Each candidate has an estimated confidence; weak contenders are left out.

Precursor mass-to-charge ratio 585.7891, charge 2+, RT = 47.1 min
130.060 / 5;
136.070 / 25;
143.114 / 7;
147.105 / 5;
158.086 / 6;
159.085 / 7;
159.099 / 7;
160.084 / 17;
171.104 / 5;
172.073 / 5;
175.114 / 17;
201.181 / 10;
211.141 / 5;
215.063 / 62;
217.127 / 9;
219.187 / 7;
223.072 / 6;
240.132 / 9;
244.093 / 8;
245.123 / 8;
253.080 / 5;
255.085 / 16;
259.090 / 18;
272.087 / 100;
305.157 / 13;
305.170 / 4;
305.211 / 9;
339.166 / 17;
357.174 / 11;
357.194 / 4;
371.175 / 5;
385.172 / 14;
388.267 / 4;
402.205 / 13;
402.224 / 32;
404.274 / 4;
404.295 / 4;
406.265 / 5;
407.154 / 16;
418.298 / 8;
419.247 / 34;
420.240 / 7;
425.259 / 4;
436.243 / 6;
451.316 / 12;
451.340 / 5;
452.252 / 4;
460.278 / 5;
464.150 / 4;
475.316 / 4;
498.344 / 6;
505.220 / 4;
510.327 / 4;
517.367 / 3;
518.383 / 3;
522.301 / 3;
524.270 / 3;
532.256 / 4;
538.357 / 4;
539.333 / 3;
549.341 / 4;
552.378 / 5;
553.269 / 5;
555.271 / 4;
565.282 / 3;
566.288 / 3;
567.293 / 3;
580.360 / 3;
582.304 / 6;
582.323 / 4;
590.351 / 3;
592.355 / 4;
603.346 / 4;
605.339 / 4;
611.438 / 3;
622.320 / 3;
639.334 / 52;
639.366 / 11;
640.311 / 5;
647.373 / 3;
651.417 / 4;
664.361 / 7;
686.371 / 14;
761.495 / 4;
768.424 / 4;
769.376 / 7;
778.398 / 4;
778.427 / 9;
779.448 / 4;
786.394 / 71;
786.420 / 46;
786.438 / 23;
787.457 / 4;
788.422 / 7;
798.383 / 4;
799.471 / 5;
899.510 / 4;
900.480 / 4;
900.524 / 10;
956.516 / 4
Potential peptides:
- (+42.01)-GDGIFGYPFR, 0.99
Modified residues: acetylation on the N-terminus
Elemental formula: C56H75N13O15
Error: +11.2 ppm
Cleavages seen: 6 of 9
Order not shown by the fragments: G1-D2, P8-R10
Interpreted peaks:
272.087 → b3+
786.394 → y6+
215.063 → b2+
639.334 → y5+
419.247 → y3+
385.172 → b4+
305.157 → y2-NH3+
357.174 → a4+
244.093 → a3+
769.376 → y6-NH3+
582.304 → y4+
956.516 → y8+
565.282 → y4-NH3+

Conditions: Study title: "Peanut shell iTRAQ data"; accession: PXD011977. The specimen is from Arachis hypogaea. Recorded for this sample: run type: fraction series; material: shell; extract: high-pH reversed-phase peptide fraction; itraq channels: mixed treatment conditions. Proteins were cut into peptides with trypsin. Instrument used: TripleTOF 5600.